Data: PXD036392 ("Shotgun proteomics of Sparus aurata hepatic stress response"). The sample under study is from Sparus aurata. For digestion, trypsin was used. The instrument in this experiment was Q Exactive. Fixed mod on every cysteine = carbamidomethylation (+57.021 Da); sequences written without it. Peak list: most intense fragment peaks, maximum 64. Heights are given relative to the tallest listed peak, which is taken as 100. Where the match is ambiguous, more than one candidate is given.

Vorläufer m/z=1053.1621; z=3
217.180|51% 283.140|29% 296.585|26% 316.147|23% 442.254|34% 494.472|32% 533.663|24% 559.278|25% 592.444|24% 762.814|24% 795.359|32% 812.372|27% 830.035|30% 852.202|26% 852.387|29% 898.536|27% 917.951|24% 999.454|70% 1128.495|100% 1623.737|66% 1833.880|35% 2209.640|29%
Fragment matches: 283.140 int PNA | 795.359 y7 | 812.372 y15(2+) | 852.387 y8 | 999.454 y9 | 1128.495 y10 | 1623.737 y15 | 1833.880 y17
Rank 1: YAFSANNQPTMVPIPNANVEFGTATEMSR (0.60); else something unlisted (0.40)